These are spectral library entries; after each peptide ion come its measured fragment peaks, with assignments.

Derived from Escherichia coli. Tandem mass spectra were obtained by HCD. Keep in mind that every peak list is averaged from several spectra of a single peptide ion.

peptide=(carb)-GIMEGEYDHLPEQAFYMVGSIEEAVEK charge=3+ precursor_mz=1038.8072
214.119 50 b2
219.113 8 internal AF
227.103 9 internal PE
240.135 6
244.130 11 internal VGS
258.145 14 y2-H2O
261.091 18 internal ME
267.117 9 internal YM-CO
276.156 15 y2
283.145 9 internal FY-CO
295.112 10 internal YM
311.139 10 internal FY
317.165 5 a3
318.112 6 internal MEG
330.130 7 internal EEA
345.160 36 b3
355.162 23 internal PEQ
375.224 15 y3
426.199 9 internal PEQA
446.262 20 y4
474.203 21 b4
531.223 7 b5
569.256 6
575.305 16 y5
587.268 9
660.266 9 b6
665.274 7
668.326 7
686.337 13 y6-H2O
700.794 6
704.348 24 y6
707.803 6 b12²⁺
715.300 9
716.313 12
771.832 17 b13²⁺
785.847 5
798.842 8 b14-NH3²⁺
807.350 86 b14²⁺
817.434 12 y7
844.348 6
883.395 6
904.465 28 y8
943.475 7 y9-H2O
954.431 5
958.426 5
961.485 100 y9
975.388 5
1060.554 47 y10
1069.459 14
1075.415 15 b9
1140.498 11 b20-H2O²⁺
1145.491 7
1171.478 6
1188.501 52 b10
1191.596 34 y11
1198.502 9
1269.540 7
1354.660 26 y12
1414.596 16 b12
1501.727 9 y13
1542.659 9 b13
1596.670 5 b14-NH3
1613.694 22 b14
1760.765 13 b15
Certainty: very high, 99%

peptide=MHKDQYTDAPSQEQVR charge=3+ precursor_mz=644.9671
104.053 6 imm M
110.072 7 imm H
129.102 67
130.086 5
136.075 12 imm Y
147.113 25
161.574 10
161.587 23
161.604 9
175.119 24 y1
185.129 7
200.139 12
201.123 11
218.149 85
226.119 6
242.186 18
244.131 6
269.106 13 b2
270.181 26
276.156 7
298.138 14
300.157 7
303.139 6
316.150 100
331.233 64
342.167 5
369.175 12
369.249 11
375.223 17
387.186 86
388.185 5
401.238 47
413.241 5
422.218 40 y7²⁺
429.233 46
446.260 35
455.251 12
457.738 5 y8²⁺
472.276 42
482.261 17
488.246 9
500.271 58
510.217 10 b8²⁺
531.289 31 y4
533.292 19
552.300 7
602.390 14
613.330 8
624.375 6
627.337 5
628.371 40
629.296 5
636.321 9
659.347 13 y5
666.287 15
746.378 25 y6
765.365 8
843.431 67 y7
911.498 14
914.474 11 y8
959.462 6
975.494 34
1029.500 13 y9
1090.460 9 b9
Certainty: very high, 99%